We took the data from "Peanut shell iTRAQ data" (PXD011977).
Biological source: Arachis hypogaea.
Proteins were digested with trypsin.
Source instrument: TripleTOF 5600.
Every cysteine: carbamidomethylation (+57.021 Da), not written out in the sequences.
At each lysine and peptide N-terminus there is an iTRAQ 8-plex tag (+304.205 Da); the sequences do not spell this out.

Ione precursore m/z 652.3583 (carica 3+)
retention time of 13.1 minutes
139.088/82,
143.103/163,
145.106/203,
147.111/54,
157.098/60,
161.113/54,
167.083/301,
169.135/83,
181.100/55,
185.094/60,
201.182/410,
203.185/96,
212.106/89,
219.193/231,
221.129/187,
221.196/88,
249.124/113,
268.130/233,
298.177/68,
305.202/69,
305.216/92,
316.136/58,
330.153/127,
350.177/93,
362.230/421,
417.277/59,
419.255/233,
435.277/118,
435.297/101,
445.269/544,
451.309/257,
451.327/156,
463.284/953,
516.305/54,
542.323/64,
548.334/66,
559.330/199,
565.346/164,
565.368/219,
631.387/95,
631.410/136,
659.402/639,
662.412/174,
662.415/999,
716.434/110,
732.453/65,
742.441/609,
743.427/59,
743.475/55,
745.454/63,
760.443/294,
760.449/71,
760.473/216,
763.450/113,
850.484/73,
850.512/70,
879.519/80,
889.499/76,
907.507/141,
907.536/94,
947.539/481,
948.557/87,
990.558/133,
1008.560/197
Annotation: 451.327: y1 +K | 565.368: y2 +N | 662.415: y3 +P | 763.450: y4 +T | 850.484: y5 +S | 947.539: y6 +P | 362.230: b1 +G | 463.284: b2 +T | 659.402: b4 +PV | 760.449: b5 +T | 907.507: b6 +F | 1008.560: b7 +T | 548.334: y2-NH3 | 745.454: y4-H2O | 445.269: b2-H2O | 542.323: b3-H2O | 742.441: b5-H2O | 889.499: b6-H2O | 990.558: b7-H2O | 631.410: a4 | 732.453: a5 | 879.519: a6 | 221.129: int TF-CO | 249.124: int TF | 298.177: int TPV
Proposed peptides: {"GTPVTFTPSTPNK": "confident, 99%"}
Modifications: only the fixed ones | Elemental formula: C74[13C]14H143N21[15N]2O26 | Calculated monoisotopic mass: 1954.0985 Da | Share of listed intensity explained: 56% | Bond coverage: 11 of 12 | Precursor neutral mass: 1954.053 Da | Stretches of unproven order: P3-V4